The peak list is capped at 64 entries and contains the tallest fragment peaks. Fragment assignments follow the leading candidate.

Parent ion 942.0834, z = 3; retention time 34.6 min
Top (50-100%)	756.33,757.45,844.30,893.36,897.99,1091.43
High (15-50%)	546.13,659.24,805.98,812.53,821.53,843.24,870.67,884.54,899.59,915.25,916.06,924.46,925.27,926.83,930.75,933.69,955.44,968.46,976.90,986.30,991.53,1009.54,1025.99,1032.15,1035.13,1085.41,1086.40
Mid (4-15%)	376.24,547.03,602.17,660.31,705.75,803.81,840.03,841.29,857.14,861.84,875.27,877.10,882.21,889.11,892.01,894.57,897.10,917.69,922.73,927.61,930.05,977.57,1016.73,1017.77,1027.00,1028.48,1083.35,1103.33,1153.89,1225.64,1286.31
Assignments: y1 at 376.24, b3-H3PO4 at 546.13, b3-H3PO4 isotope at 547.03, y3 at 602.17, y4 at 659.24, y4 isotope at 660.31, y5 at 756.33, y5 isotope at 757.45, b12++ at 805.98, y14++ or y21+++ at 812.53, b13-H3PO4++ at 821.53, y6 at 843.24, b13++ at 870.67, b6 at 955.44, b16++ at 991.53, b17-H2O++ at 1025.99, y8 at 1028.48, b17++ at 1035.13, b18++ at 1083.35, y9 at 1085.41, b7 at 1086.40, y19++ at 1091.43
Possible peptides:
* (+229.16)-C(+57.02)SS(+79.97)PVDMDHSNAEGGQSPGPEK(+229.16) | likely
* (+229.16)-C(+57.02)S(+79.97)SPVDMDHSNAEGGQSPGPEK(+229.16) | long shot
These differ only in where the modification sits.
Organism: Mus musculus
Neutral mass: 2823.228 Da

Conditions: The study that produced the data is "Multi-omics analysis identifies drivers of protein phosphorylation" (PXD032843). The material is from Mus musculus. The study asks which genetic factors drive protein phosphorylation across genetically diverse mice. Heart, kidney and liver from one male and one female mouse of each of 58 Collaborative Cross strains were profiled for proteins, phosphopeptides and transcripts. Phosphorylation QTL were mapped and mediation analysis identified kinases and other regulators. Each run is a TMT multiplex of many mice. Experimental condition: strain: Collaborative Cross strains (mixed in multiplex); material: liver; treatment: fasted 6 hours; extract: Fe-NTA phosphopeptide enrichment; multiplexed samples: male and female mice of 58 Collaborative Cross strains plus pooled reference. The peptides come from proteins digested with trypsin. The fragmentation method was CID. Expect fragment mass errors of up to 0.5 m/z.